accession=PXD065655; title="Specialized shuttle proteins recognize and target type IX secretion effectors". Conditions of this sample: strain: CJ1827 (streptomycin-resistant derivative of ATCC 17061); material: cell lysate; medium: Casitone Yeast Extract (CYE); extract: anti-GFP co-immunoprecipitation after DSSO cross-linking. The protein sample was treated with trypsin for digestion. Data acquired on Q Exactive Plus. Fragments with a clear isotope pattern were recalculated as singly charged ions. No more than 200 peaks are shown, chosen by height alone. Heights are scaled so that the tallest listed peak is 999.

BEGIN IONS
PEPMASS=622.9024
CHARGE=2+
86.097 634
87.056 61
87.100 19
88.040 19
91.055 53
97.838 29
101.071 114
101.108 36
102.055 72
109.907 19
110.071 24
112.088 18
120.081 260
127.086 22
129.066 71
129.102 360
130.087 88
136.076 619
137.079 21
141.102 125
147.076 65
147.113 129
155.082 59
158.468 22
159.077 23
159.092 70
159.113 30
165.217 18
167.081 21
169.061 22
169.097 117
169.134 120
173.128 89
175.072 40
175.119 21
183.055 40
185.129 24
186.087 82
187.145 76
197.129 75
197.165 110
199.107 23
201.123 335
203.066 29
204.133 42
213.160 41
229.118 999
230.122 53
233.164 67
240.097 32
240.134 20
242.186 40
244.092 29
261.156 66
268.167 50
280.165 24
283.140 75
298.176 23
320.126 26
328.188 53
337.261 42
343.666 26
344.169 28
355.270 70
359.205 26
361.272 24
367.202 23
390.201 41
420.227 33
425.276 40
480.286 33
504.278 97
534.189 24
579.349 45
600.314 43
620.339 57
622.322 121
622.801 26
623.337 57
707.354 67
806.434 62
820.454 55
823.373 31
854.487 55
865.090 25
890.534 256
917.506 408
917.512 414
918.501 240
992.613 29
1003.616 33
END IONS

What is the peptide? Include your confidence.
KLIPTLLVYGK
Probability: 0.99

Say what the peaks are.
147.113 [y1], 204.133 [y2], 579.349 [y5], 890.534 [y8], 1003.616 [y9], 242.186 [b2], 355.270 [b3], 129.102 [y1-H2O], 130.087 [y1-NH3], 337.261 [b3-H2O], 101.108 [a1], 425.276 [internal-LIPT], 86.097 [immonium L/I], 136.076 [immonium Y], 87.100 [immonium L/I+i], 137.079 [immonium Y+i]

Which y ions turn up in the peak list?
y1, y2, y5, y8 and y9.

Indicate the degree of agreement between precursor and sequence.
That is an error of -0.1 ppm, since the calculated m/z is 622.9025.

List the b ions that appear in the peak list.
b2 and b3.